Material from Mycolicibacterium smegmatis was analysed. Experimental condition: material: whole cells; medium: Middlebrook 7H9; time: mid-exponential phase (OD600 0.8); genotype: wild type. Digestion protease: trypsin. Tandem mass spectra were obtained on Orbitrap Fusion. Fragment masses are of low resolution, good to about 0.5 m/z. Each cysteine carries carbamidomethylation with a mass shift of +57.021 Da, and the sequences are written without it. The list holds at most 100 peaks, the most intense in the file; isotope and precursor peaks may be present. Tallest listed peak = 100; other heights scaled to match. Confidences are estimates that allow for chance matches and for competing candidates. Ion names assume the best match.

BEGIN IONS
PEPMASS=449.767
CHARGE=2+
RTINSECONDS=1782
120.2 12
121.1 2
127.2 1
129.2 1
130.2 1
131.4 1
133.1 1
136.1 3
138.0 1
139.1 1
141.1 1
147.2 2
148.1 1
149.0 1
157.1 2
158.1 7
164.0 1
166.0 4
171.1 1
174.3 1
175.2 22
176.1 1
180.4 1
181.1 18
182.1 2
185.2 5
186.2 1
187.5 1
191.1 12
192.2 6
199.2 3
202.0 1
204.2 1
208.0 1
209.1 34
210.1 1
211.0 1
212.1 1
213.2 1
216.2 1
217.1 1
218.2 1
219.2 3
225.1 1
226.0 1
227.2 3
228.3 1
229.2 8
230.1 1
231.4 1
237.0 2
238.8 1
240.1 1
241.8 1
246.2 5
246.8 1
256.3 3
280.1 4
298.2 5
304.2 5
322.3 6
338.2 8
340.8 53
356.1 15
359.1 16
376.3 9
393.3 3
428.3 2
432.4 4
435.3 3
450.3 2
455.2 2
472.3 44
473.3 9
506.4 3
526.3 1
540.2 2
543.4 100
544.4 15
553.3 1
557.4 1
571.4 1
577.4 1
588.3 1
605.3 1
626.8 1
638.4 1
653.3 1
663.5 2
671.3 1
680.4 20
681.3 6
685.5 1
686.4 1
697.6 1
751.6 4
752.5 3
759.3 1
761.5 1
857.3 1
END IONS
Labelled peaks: 175.2 y1+, 246.2 y2+, 359.1 y3+, 472.3 y4+, 543.4 y5+, 680.4 y6+, 340.8 y6++, 376.3 y7++, 219.2 b2+, 356.1 b3+, 157.1 y1-H2O+, 158.1 y1-NH3+, 229.2 y2-NH3+, 338.2 b3-H2O+, 191.1 a2+, 473.3 y4+ 13C, 544.4 y5+ 13C, 681.3 y6+ 13C
Peptide candidates: {"FAHALLAR": 0.99}
Chemical formula: C42H67N13O9; Calculated monoisotopic mass: 897.5185 Da; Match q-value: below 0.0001; Neutral mass: 897.519 Da; Stretches of unproven order: none